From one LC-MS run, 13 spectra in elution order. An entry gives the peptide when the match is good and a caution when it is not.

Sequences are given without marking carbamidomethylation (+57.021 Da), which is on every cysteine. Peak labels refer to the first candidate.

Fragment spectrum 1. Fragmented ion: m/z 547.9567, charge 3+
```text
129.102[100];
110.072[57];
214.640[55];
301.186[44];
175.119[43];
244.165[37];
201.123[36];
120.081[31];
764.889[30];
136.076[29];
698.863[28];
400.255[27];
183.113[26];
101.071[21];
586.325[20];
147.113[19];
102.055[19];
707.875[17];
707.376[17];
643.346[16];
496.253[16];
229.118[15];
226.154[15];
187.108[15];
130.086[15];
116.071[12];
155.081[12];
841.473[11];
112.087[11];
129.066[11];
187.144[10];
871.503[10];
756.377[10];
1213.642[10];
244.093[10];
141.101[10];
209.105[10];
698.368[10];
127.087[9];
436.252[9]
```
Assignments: immonium Q 101.071; immonium E 102.055; immonium R-NH3 112.087; y_1-H2O 129.102; y_1-NH3 130.086; y_1 147.113; a_2 201.123; y_2-H2O 226.154; b_2 229.118; y_2 244.165; y_3 301.186; y_4 400.255; y_8 2+ 436.252; y_11 2+ 586.325; y_12 2+ 643.346; y_13-H2O 2+ 698.368; y_13-NH3 2+ 698.863; y_13 2+ 707.376; y_13 2+ isotope 707.875; y_14-NH3 2+ 756.377; y_14 2+ 764.889; y_8 871.503
Assignment: LDQNSNVSRVEVGPK [99%]

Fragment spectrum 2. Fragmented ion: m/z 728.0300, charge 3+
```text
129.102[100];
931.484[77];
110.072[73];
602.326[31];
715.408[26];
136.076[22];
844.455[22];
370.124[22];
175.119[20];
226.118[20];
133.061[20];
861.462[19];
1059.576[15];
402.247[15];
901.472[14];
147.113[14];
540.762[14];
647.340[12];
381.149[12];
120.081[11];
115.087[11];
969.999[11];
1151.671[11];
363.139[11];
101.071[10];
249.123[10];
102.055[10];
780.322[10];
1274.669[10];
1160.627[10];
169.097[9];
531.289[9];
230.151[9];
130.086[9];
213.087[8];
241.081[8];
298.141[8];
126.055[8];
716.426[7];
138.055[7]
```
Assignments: immonium Q 101.071; immonium E 102.055; immonium H 110.072; y_1 175.119; TK internal 230.151; b_3-H2O 363.139; b_3 381.149; y_3 402.247; y_4 531.289; y_5 602.326; y_6 715.408; b_7 780.322; y_7 844.455; y_16 2+ 901.472; y_8 931.484; y_17 2+ 969.999; y_9 1059.576; y_10 1160.627; y_11 1274.669
Assignment: DQHGDNLKNTKSEIAELNR [99%]

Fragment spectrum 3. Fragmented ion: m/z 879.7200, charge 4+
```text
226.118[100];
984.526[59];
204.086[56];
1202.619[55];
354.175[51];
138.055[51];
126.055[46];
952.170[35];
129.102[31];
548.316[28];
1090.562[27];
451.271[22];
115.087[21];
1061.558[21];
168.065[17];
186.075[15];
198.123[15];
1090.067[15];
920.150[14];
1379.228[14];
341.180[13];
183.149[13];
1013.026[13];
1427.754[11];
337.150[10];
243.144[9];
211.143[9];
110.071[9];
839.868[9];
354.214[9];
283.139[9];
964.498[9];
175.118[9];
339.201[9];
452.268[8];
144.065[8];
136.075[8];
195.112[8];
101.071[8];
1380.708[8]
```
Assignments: immonium Q 101.071; immonium H 110.071; PL-CO internal 183.149; PP internal 195.112; a_2 198.123; PL internal 211.143; b_2 226.118; PQG internal 283.139; b_3-NH3 337.150; QPL internal 339.201; y_3 341.180; b_3 354.175; KPQ internal 354.214; PPPAGK internal 548.316; y_28 3+ 952.170; y_18 2+ 964.498; y_29 3+ 984.526; y_19 2+ 1013.026; y_20 2+ 1061.558; y_21 2+ 1090.067; y_21 2+ isotope 1090.562; y_23 2+ 1202.619; y_27 2+ 1379.228; y_28 2+ 1427.754
Assignment: PQQPLPPPAGKPQGPPPPPQGGRPHRPPQGQPPQ isolated at M+1 [90%]

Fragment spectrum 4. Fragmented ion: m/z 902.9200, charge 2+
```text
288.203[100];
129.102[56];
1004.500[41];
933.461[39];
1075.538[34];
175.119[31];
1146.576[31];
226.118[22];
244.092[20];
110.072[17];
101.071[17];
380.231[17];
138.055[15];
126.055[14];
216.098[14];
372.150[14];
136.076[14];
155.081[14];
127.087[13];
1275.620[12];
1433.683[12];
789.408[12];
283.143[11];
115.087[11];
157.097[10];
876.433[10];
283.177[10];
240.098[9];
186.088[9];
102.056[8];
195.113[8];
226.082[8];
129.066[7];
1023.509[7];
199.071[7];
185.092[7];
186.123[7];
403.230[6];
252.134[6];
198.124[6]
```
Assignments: immonium Q 101.071; immonium E 102.056; AG internal 129.066; y_1 175.119; QG internal 186.088; a_2 216.098; b_2-H2O 226.082; b_2 244.092; y_2 288.203; b_3 372.150; y_3 403.230; y_7 789.408; y_8 876.433; y_9 933.461; y_10 1004.500; y_11 1075.538; y_12 1146.576; y_13 1275.620; y_15 1433.683
Assignment: NEQGTEAAAGSGSEIDIR [99%]

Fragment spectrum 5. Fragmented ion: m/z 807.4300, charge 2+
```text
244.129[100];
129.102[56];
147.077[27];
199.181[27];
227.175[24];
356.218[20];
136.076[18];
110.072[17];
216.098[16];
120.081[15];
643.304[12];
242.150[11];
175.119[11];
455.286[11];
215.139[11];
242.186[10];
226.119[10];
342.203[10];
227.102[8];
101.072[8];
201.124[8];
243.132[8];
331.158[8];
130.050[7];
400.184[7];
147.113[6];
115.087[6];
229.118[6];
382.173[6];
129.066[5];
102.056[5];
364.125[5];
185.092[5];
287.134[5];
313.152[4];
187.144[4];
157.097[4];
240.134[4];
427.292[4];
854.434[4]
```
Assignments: immonium Q 101.072; immonium E 102.056; y_1-H2O 129.066; y_1-NH3 130.050; y_1 147.077; SP-CO internal 157.097; SP internal 185.092; a_2 199.181; EV-CO internal 201.124; LE-CO internal 215.139; QS internal 216.098; y_2-H2O 226.119; y_2-NH3 227.102; b_2 227.175; EV internal 229.118; LQ internal 242.150; LE internal 243.132; y_2 244.129; y_3-H2O 313.152; y_3 331.158; LEV internal 342.203; b_3 356.218; y_4-H2O 400.184; a_4 427.292; b_4 455.286; y_6 643.304; y_8-CH4SO 854.434
Assignment: ILEVLQKM[+15.9949]PQSSPQ [99%]

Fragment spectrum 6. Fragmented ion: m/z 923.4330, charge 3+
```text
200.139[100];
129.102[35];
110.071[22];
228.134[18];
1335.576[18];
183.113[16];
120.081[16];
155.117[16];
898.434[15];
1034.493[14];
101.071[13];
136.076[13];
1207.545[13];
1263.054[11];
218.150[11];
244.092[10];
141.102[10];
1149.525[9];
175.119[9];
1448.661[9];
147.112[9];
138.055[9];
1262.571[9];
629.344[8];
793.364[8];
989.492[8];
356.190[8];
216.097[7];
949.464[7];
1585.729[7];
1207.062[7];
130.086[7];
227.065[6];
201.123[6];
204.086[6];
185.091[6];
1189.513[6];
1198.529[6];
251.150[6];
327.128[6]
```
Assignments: immonium Q 101.071; immonium H 110.071; y_1-H2O 129.102; y_1-NH3 130.086; y_1 147.112; a_2 200.139; y_2-NH3 201.123; NT internal 216.097; y_2 218.150; b_2 228.134; QD internal 244.092; LH internal 251.150; b_3 356.190; y_13 2+ 793.364; y_15 2+ 898.434; y_8 989.492; y_18 2+ 1034.493; y_20 2+ 1149.525; y_21-NH3 2+ 1198.529; y_21 2+ 1207.062; y_22-NH3 2+ 1262.571; y_11 1335.576; y_12 1448.661; y_13 1585.729
Assignment: NIQDTEGNTPLHLACDEERVEEAK [90%]

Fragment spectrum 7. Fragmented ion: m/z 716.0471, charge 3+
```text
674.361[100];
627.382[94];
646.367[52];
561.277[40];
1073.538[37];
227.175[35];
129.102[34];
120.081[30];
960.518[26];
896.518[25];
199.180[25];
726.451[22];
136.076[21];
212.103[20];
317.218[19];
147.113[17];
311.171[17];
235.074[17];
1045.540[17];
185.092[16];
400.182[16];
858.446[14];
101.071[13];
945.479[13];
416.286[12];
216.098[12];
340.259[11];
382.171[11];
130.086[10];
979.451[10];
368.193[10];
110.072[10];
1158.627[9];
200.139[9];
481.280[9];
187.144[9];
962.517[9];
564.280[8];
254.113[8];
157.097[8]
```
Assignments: immonium Q 101.071; immonium F 120.081; y_1-H2O 129.102; y_1-NH3 130.086; y_1 147.113; VG internal 157.097; PS internal 185.092; PN internal 212.103; SQ internal 216.098; SM[+15.9949] internal 235.074; VPN internal 311.171; y_3 317.218; PNVG internal 368.193; PSSQ internal 400.182; y_4 416.286; PNVGL internal 481.280; b_4 561.277; y_6 627.382; a_5 646.367; b_5 674.361; y_7 726.451; b_7 858.446; y_9-CH4SO 896.518; b_8 945.479; y_9 960.518; a_9 1045.540; b_9 1073.538
Assignment: REFQLPSSQISM[+15.9949]VPNVGLK [99%]

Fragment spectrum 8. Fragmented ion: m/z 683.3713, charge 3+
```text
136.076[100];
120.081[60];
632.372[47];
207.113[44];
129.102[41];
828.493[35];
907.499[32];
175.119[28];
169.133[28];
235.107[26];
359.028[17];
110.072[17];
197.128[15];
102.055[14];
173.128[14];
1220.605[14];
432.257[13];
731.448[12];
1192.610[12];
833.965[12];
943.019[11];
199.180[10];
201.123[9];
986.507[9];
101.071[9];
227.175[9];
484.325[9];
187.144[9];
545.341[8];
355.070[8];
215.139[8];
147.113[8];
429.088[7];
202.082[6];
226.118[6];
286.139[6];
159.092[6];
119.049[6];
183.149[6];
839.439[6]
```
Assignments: immonium E 102.055; immonium F 120.081; immonium Y 136.076; PV-CO internal 169.133; SL-CO internal 173.128; y_1 175.119; PV internal 197.128; SL internal 201.123; a_2 207.113; b_2 235.107; y_4 432.257; y_5 545.341; y_6 632.372; y_7 731.448; y_8 828.493; y_17 2+ 833.965; y_18 2+ 907.499; y_19 2+ 943.019; a_12 1192.610; b_12 1220.605
Assignment: YAFSARPLAGGEPVSLGSLR [90%]

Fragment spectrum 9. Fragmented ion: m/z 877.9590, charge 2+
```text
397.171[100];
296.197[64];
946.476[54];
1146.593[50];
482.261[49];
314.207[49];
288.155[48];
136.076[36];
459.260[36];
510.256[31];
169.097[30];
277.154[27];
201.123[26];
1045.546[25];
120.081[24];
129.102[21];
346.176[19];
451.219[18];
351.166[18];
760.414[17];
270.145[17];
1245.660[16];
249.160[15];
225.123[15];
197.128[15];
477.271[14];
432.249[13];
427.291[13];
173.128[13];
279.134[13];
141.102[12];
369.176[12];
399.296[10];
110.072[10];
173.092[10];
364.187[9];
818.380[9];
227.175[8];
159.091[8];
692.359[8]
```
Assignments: y_1-H2O 129.102; a_2 197.128; b_2 225.123; IVT-H2O internal 296.197; IVT internal 314.207; a_4 369.176; b_4 397.171; a_5 482.261; b_5 510.256; b_7-H2O 692.359; y_6 760.414; y_8 946.476; y_9 1045.546; y_10 1146.593; y_11 1245.660
Assignment: [-17.0265]-QIGDIVTVGECRPLSK [90%]

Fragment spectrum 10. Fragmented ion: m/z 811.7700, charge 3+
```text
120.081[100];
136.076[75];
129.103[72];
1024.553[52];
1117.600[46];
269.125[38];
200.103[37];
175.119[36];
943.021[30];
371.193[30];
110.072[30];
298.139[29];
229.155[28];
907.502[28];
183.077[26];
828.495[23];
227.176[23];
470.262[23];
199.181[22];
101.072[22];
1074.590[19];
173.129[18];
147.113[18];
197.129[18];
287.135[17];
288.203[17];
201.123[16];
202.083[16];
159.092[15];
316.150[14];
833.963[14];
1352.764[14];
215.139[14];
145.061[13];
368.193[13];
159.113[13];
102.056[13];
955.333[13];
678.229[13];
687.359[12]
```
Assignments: immonium Q 101.072; immonium E 102.056; immonium F 120.081; immonium Y 136.076; GS internal 145.061; SL-CO internal 173.129; y_1 175.119; b_2-NH3 183.077; PV internal 197.129; b_2 200.103; SL internal 201.123; b_3-H2O 269.125; b_3 287.135; y_2 288.203; b_4-H2O 368.193; y_9-H2O 2+ 470.262; y_8 828.495; y_17 2+ 833.963; y_18 2+ 907.502; y_19 2+ 943.021; y_20 2+ 1024.553; y_22 2+ 1117.600; y_14 1352.764
Assignment: AQSVYAFSARPLAGGEPVSLGSLR [90%]

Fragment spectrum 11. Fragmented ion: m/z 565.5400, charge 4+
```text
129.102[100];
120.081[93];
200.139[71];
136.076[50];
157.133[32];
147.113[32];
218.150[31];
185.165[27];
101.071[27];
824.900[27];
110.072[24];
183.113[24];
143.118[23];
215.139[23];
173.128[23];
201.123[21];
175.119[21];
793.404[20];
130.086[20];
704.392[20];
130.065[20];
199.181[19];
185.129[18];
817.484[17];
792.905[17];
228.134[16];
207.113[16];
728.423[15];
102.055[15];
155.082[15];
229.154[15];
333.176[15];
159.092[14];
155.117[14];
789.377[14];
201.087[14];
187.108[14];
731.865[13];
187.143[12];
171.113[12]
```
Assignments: immonium Q 101.071; immonium E 102.055; y_1-H2O 129.102; y_1-NH3 130.086; y_1 147.113; a_2 200.139; y_2-NH3 201.123; y_2 218.150; b_2 228.134; y_3 333.176; y_13 2+ 731.865; y_14 2+ 789.377; y_15-CH4SO 2+ 792.905; y_15-CH4SO 2+ isotope 793.404; y_15 2+ 824.900
Assignment: NLQAAIADAEQRGEM[+15.9949]ALKDAK [90%]

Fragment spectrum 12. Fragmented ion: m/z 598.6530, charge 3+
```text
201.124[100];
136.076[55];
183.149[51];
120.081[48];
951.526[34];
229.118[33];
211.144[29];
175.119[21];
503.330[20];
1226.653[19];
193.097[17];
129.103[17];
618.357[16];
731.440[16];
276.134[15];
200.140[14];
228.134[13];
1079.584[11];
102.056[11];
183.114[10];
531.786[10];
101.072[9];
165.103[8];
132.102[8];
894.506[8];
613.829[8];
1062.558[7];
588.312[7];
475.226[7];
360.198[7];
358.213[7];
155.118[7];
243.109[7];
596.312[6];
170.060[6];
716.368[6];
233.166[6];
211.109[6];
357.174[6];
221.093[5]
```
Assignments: immonium Q 101.072; immonium E 102.056; immonium F 120.081; immonium Y 136.076; y_1 175.119; PI-CO internal 183.149; GY-CO internal 193.097; y_3-NH3 2+ 200.140; a_2 201.124; b_2-H2O 211.109; PI internal 211.144; GY internal 221.093; b_2 229.118; FQ internal 276.134; PIF internal 358.213; y_4 503.330; y_9-NH3 2+ 531.786; y_10 2+ 613.829; y_5 618.357; y_6 731.440; y_7 894.506; y_8 951.526; y_9-NH3 1062.558; y_9 1079.584; y_10 1226.653
Assignment: N[+0.9840]LEPIFQGYIDSLKR [80%]; alternatively NLEPIFQGYIDSLKR isolated at M+1 [20%]
Either deamidation, or the instrument picked a heavier isotope.

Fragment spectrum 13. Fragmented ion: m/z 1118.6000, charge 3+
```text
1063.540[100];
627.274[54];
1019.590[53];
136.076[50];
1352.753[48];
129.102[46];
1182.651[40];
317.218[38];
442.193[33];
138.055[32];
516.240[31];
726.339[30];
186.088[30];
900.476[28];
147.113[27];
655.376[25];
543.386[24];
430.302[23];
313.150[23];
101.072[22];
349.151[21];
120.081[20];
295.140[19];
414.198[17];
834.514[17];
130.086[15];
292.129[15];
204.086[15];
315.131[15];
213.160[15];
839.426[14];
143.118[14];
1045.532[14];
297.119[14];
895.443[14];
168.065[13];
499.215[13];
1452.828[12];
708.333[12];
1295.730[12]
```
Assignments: immonium Q 101.072; y_1-H2O 129.102; y_1-NH3 130.086; immonium Y 136.076; y_1 147.113; GQ internal 186.088; VL internal 213.160; QY internal 292.129; PSQ-H2O internal 295.140; QEG-H2O internal 297.119; PSQ internal 313.150; QEG internal 315.131; y_3 317.218; YGQ internal 349.151; LDGQ internal 414.198; y_4 430.302; PSQE internal 442.193; PSQEG internal 499.215; y_5 543.386; PSQEGQ internal 627.274; b_6 655.376; y_7 834.514; b_9 900.476; y_9 1019.590; b_10-H2O 1045.532; b_10 1063.540; y_10 1182.651; y_11 1295.730; y_12 1352.753
Assignment: KLDGQISSAYPSQEGQVLVGIYGQYQLLGIK isolated at M+1 [85%]

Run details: The sample is from Homo sapiens. The peptide ions were fragmented by HCD.